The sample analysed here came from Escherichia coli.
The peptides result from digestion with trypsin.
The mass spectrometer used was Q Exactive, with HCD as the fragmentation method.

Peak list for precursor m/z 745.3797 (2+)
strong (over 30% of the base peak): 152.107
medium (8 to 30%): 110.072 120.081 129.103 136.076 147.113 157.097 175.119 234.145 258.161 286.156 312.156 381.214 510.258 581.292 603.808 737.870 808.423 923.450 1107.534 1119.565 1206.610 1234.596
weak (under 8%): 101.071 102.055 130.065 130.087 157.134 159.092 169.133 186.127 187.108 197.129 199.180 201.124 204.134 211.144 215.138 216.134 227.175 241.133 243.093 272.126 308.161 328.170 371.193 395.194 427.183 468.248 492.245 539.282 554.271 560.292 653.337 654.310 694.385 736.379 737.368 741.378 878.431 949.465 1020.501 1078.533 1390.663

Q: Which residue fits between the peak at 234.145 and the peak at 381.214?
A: Gap: 147.069 | Match: phenylalanine (F) | Residue mass: 147.068

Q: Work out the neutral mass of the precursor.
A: With 1.00728 as the proton mass, (m/z − 1.00728) × 2 = 1488.745 Da.

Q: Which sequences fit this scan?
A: VGVDK(cr)DNLAEFSK (0.90)

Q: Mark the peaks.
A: 147.113 [y1], 234.145 [y2], 381.214 [y3], 510.258 [y4], 581.292 [y5], 694.385 [y6], 808.423 [y7], 923.450 [y8], 1119.565 [y9], 560.292 [y9++], 1234.596 [y10], 157.097 [b2], 371.193 [b4], 130.087 [y1-NH3], 216.134 [y2-H2O], 492.245 [y4-H2O], 129.103 [a2], 736.379 [p-H2O++], 272.126 [int. GVD], 427.183 [int. DK(cr)D], 468.248 [int. GVDK(cr)], 539.282 [int. K(cr)DNL], 102.055 [imm(E)], 120.081 [imm(F)]

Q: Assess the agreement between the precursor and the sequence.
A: m/z calculated: 745.3803. Resulting error: -0.8 ppm.

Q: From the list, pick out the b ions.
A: b2 and b4.

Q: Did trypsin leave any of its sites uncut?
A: Count: 0.

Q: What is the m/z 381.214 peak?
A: At m/z 381.214 the ion is y3, which denotes the last 3 residues (FSK), charge 1+.